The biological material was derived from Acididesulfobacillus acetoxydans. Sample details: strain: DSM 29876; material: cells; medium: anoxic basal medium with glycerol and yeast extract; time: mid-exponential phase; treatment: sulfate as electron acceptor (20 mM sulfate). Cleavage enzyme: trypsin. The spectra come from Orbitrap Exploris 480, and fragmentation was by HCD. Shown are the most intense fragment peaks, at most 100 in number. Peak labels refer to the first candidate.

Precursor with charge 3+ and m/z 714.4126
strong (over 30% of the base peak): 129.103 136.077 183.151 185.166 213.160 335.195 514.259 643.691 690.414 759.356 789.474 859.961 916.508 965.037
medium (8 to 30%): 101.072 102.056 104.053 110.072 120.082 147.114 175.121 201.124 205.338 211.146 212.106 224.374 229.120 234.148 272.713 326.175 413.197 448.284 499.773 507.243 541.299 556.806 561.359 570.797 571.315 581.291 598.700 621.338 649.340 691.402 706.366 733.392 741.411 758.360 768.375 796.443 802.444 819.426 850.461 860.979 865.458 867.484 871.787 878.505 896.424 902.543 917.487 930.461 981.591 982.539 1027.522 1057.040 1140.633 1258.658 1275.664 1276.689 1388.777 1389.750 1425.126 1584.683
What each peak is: imm(E) at 102.056, y1-H2O at 129.103, y1 at 147.114, a2 at 185.166, b2 at 213.160, y2 at 234.148, internal-PLD at 326.175, y3 at 335.195, y4 at 448.284, internal-PLDSK at 541.299, y5 at 561.359, y18+++ at 643.691, y6 at 690.414, y7 at 789.474, y15++ at 802.444, y16++ at 859.961, y8 at 902.543, y17++ at 916.508, y18++ at 965.037, y12-NH3 at 1258.658, y12 at 1275.664, y13 at 1388.777
Ranked matches: {"IVPLDSKLSNGDIVEILTSK": "99%"}
Precursor mass error: +7.9 ppm
Matched intensity: 50%
Cleavages seen: 14 of 19
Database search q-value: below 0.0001
From protein: GTP diphosphokinase (DEACI_2374, A0A8S0XXG4)
Protein positions: 429-448
Species: Acididesulfobacillus acetoxydans
Neutral mass: 2140.216 Da
Residues the ladder does not order: I1-V2, S6-K7, S9-D12